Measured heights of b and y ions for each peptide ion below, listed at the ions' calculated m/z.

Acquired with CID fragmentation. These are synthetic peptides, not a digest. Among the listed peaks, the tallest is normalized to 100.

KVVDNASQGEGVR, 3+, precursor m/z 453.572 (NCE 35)
(164.123,1) b3 2+ / (166.108,1) y3 2+ / (175.119,3) y1 / (221.637,1) b4 2+ / (228.171,1) b2 / (230.629,1) y4 2+ / (259.140,7) y5 2+ / (274.187,2) y2 /
(278.658,1) b5 2+ / (314.177,23) b6 2+ / (323.169,23) y6 2+ / (327.239,8) b3 / (331.209,28) y3 / (357.693,31) b7 2+ / (366.685,25) y7 2+ / (402.204,3) y8 2+ /
(421.722,20) b8 2+ / (442.266,40) b4 / (450.233,1) b9 2+ / (459.225,1) y9 2+ / (460.251,12) y4 / (514.754,17) b10 2+ / (517.273,100) y5 / (543.265,4) b11 2+ /
(556.309,9) b5 / (566.273,3) y11 2+ / (592.799,5) b12 2+ / (615.807,3) y12 2+ / (627.346,31) b6 / (645.331,29) y6 / (714.378,17) b7 / (732.363,7) y7 /
(803.401,1) y8 / (842.437,5) b8 / (899.458,1) b9 / (917.444,1) y9 / (1028.501,1) b10 / (1032.470,1) y10 / (1085.522,1) b11

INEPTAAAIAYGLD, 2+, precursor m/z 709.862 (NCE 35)
(228.134,1) b2 / (247.129,3) y2 / (304.150,9) y3 / (357.177,4) b3 / (454.230,1) b4 / (467.214,29) y4 / (538.251,85) y5 / (555.277,6) b5 /
(626.314,20) b6 / (651.335,87) y6 / (697.352,43) b7 / (722.372,39) y7 / (768.389,81) b8 / (793.409,19) y8 / (864.446,17) y9 / (881.473,100) b9 /
(952.510,33) b10 / (965.494,1) y10 / (1062.547,8) y11 / (1115.573,22) b11 / (1172.595,12) b12 / (1191.589,1) y12 / (1285.679,1) b13 / (1305.632,1) y13

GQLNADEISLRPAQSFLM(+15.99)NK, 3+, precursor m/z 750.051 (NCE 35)
(261.141,1) y4 2+ / (261.156,1) y2 / (299.171,5) b3 / (334.675,1) y5 2+ / (378.191,1) y6 2+ / (408.191,1) y3 / (413.214,2) b4 / (442.221,1) y7 2+ /
(484.251,3) b5 / (521.275,1) y4 / (526.266,5) y9 2+ / (599.278,12) b6 / (599.315,12) b11 2+ / (604.316,17) y10 2+ / (660.858,10) y11 2+ / (668.344,1) y5 /
(683.360,1) b13 2+ / (704.374,30) y12 2+ / (728.321,4) b7 / (755.376,1) y6 / (760.916,13) y13 2+ / (790.905,1) b15 2+ / (825.438,14) y14 2+ / (841.405,4) b8 /
(864.439,1) b16 2+ / (882.951,37) y15 2+ / (883.434,37) y7 / (918.470,28) y16 2+ / (920.981,1) b17 2+ / (928.437,2) b9 / (954.471,1) y8 / (975.491,84) y17 2+ /
(994.499,1) b18 2+ / (1032.033,100) y18 2+ / (1041.521,2) b10 / (1051.520,15) b19 2+ / (1051.524,15) y9 / (1197.622,1) b11 / (1207.625,1) y10 / (1320.709,1) y11 /
(1407.741,1) y12

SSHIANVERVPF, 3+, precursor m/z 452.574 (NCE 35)
(166.086,2) y1 / (175.071,1) b2 / (213.111,1) b4 2+ / (248.629,1) b5 2+ / (263.139,26) y2 / (305.651,2) b6 2+ / (312.130,1) b3 / (355.185,10) b7 2+ /
(362.207,3) y3 / (425.214,2) b4 / (430.735,2) y7 2+ / (466.253,1) y8 2+ / (496.251,4) b5 / (497.757,21) b9 2+ / (518.309,16) y4 / (522.795,1) y9 2+ /
(547.291,100) b10 2+ / (591.325,1) y10 2+ / (595.817,7) b11 2+ / (610.294,13) b6 / (634.841,1) y11 2+ / (647.351,41) y5 / (709.363,4) b7 / (746.420,4) y6 /
(838.405,1) b8 / (860.462,1) y7 / (931.500,1) y8 / (994.506,1) b9 / (1093.575,1) b10

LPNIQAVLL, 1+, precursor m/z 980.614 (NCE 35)
(325.187,8) b3 / (344.254,1) y3 / (415.292,1) y4 / (438.271,6) b4 / (543.350,3) y5 / (566.330,12) b5 / (637.367,17) b6 / (656.434,1) y6 /
(736.435,86) b7 / (770.477,2) y7 / (849.519,100) b8 / (867.530,16) y8

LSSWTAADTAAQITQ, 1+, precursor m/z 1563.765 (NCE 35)
(489.267,1) y4 / (560.304,1) y5 / (631.341,1) y6 / (646.320,1) b6 / (717.357,3) b7 / (732.389,7) y7 / (832.384,7) b8 / (847.416,4) y8 /
(918.453,5) y9 / (933.431,6) b9 / (989.490,4) y10 / (1004.468,15) b10 / (1075.505,16) b11 / (1090.537,7) y11 / (1203.564,35) b12 / (1276.617,5) y12 /
(1316.648,100) b13 / (1363.649,6) y13 / (1417.696,34) b14 / (1450.681,2) y14

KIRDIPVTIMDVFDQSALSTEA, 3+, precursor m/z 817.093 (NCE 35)
(242.186,1) b2 / (257.161,1) b4 2+ / (313.703,2) b5 2+ / (320.145,4) y3 / (362.229,1) b6 2+ / (398.287,3) b3 / (407.177,6) y4 / (411.763,12) b7 2+ /
(462.287,10) b8 2+ / (513.314,3) b4 / (518.829,21) b9 2+ / (520.261,5) y5 / (584.350,22) b10 2+ / (591.298,3) y6 / (626.398,20) b5 / (641.863,16) b11 2+ /
(678.330,7) y7 / (691.397,50) b12 2+ / (723.451,25) b6 / (764.931,25) b13 2+ / (822.445,8) b14 2+ / (822.520,8) b7 / (886.474,17) b15 2+ / (921.416,9) y9 /
(923.567,3) b8 / (929.990,14) b16 2+ / (965.509,45) b17 2+ / (1022.051,100) b18 2+ / (1036.651,3) b9 / (1065.567,51) b19 2+ / (1068.484,15) y10 / (1104.546,4) y20 2+ /
(1116.091,63) b20 2+ / (1161.088,2) y21 2+ / (1167.553,4) y11 / (1167.692,4) b10 / (1180.612,22) b21 2+ / (1282.580,4) y12 / (1282.719,4) b11 / (1381.787,2) b12 /
(1413.620,8) y13 / (1526.704,1) y14 / (1528.856,1) b13 / (1627.752,2) y15 / (1643.883,1) b14 / (1726.820,1) y16 / (1823.873,1) y17

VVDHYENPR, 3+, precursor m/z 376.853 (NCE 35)
(136.589,1) y2 2+ / (175.119,1) y1 / (193.611,1) y3 2+ / (199.144,14) b2 / (226.119,1) b4 2+ / (258.132,1) y4 2+ / (272.172,4) y2 / (314.171,1) b3 /
(339.664,5) y5 2+ / (372.172,1) b6 2+ / (386.215,4) y3 / (408.193,4) y6 2+ / (429.193,2) b7 2+ / (451.230,2) b4 / (465.707,100) y7 2+ / (477.719,1) b8 2+ /
(515.241,54) y8 2+ / (515.257,54) y4 / (614.293,1) b5 / (678.321,3) y5 / (743.336,1) b6 / (815.379,1) y6 / (857.379,1) b7

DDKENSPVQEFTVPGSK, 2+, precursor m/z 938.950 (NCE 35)
(291.166,3) y3 / (359.156,1) b3 / (388.219,100) y4 / (443.201,1) b8 2+ / (487.287,9) y5 / (488.199,9) b4 / (588.335,8) y6 / (594.817,1) y11 2+ /
(602.242,5) b5 / (638.333,2) y12 2+ / (645.286,1) b11 2+ / (689.274,11) b6 / (695.354,1) y13 2+ / (695.810,1) b12 2+ / (735.404,14) y7 / (745.344,1) b13 2+ /
(759.875,1) y14 2+ / (786.326,1) b7 / (822.381,1) b15 2+ / (823.923,44) y15 2+ / (864.446,13) y8 / (865.897,6) b16 2+ / (881.436,40) y16 2+ / (885.395,7) b8 /
(992.505,12) y9 / (1013.453,4) b9 / (1091.573,3) y10 / (1142.496,9) b10 / (1188.626,51) y11 / (1275.658,20) y12 / (1289.564,7) b11 / (1389.701,16) y13 /
(1390.612,13) b12 / (1489.681,88) b13 / (1518.743,10) y14 / (1586.733,1) b14 / (1643.755,1) b15 / (1646.838,1) y15 / (1730.787,1) b16

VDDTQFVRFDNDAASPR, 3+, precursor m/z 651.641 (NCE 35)
(215.103,5) b2 / (251.143,1) y5 2+ / (272.172,3) y2 / (308.656,1) y6 2+ / (330.130,4) b3 / (359.204,13) y3 / (365.678,1) y7 2+ / (423.191,1) y8 2+ /
(430.241,28) y4 / (431.177,14) b4 / (481.241,8) b8 2+ / (496.725,4) y9 2+ / (501.278,25) y5 / (554.775,3) b9 2+ / (559.236,11) b5 / (574.776,74) y10 2+ /
(612.288,16) b10 2+ / (616.305,16) y6 / (624.310,42) y11 2+ / (669.310,6) b11 2+ / (697.844,79) y12 2+ / (706.304,9) b6 / (726.823,25) b12 2+ / (730.348,19) y7 /
(761.873,50) y13 2+ / (762.342,50) b13 2+ / (797.860,12) b14 2+ / (805.373,16) b7 / (812.397,28) y14 2+ / (841.376,4) b15 2+ / (845.375,7) y8 / (869.911,100) y15 2+ /
(889.903,1) b16 2+ / (927.424,47) y16 2+ / (961.474,5) b8 / (992.443,7) y9 / (1108.542,2) b9 / (1148.544,1) y10 / (1223.569,2) b10 / (1337.612,1) b11

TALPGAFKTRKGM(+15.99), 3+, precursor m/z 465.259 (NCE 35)
(166.053,1) y1 / (173.092,11) b2 / (176.088,1) y3 2+ / (223.075,1) y2 / (254.139,1) y4 2+ / (286.176,8) b3 / (304.663,1) y5 2+ / (351.170,1) y3 /
(368.710,1) y6 2+ / (383.229,1) b4 / (440.250,1) b5 / (442.245,1) y7 2+ / (444.253,4) b9 2+ / (477.763,1) y8 2+ / (506.274,5) y9 2+ / (511.287,1) b6 /
(522.303,1) b10 2+ / (554.800,100) y10 2+ / (586.351,1) b11 2+ / (608.318,1) y5 / (611.342,44) y11 2+ / (646.861,4) y12 2+ / (658.356,1) b7 / (736.413,1) y6 /
(786.451,1) b8 / (883.482,1) y7 / (887.499,1) b9

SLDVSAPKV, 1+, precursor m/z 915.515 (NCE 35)
(316.150,5) b3 / (343.234,100) y3 / (414.271,13) y4 / (415.219,3) b4 / (501.303,31) y5 / (502.251,3) b5 / (573.288,13) b6 / (600.372,73) y6 /
(670.341,2) b7 / (715.398,16) y7 / (798.436,13) b8 / (828.483,1) y8

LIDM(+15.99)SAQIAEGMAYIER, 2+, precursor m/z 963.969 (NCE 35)
(304.162,5) y2 / (342.202,1) b3 / (417.246,15) y3 / (489.238,3) b4 / (520.247,1) y9 2+ / (576.270,3) b5 / (580.309,37) y4 / (647.307,7) b6 /
(651.346,38) y5 / (676.337,1) y12 2+ / (719.853,1) y13 2+ / (775.365,18) b7 / (782.387,12) y6 / (793.371,4) y14 2+ / (839.408,58) y7 / (850.885,16) y15 2+ /
(888.450,40) b8 / (907.427,4) y16 2+ / (968.451,5) y8 / (1039.488,100) y9 / (1088.529,24) b10 / (1145.551,5) b11 / (1152.572,34) y10 / (1276.591,17) b12 /
(1280.630,25) y11 / (1347.628,16) b13 / (1351.667,11) y12 / (1438.699,7) y13 / (1510.692,12) b14 / (1585.735,1) y14 / (1623.776,7) b15 / (1700.762,2) y15 /
(1752.818,4) b16

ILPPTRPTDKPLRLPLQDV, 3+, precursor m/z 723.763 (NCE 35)
(227.175,2) b2 / (233.113,1) y2 / (324.228,1) b3 / (361.172,1) y3 / (388.245,1) b7 2+ / (421.281,1) b4 / (474.256,1) y4 / (477.293,1) y8 2+ /
(496.282,1) b9 2+ / (522.329,1) b5 / (525.819,4) y9 2+ / (560.330,1) b10 2+ / (571.309,13) y5 / (589.866,9) y10 2+ / (647.380,2) y11 2+ / (665.398,30) b12 2+ /
(678.430,2) b6 / (743.449,1) b13 2+ / (746.430,1) y13 2+ / (775.482,1) b7 / (799.991,3) b14 2+ / (824.481,1) y14 2+ / (840.494,1) y7 / (848.517,1) b15 2+ /
(876.530,2) b8 / (905.059,3) b16 2+ / (923.531,12) y16 2+ / (953.578,1) y8 / (969.088,6) b17 2+ / (972.057,100) y17 2+ / (991.557,3) b9 / (1026.602,2) b18 2+ /
(1028.599,1) y18 2+ / (1050.631,3) y9 / (1119.652,1) b10 / (1178.726,2) y10 / (1216.705,1) b11 / (1293.753,1) y11 / (1329.789,1) b12 / (1394.800,1) y12 /
(1491.853,1) y13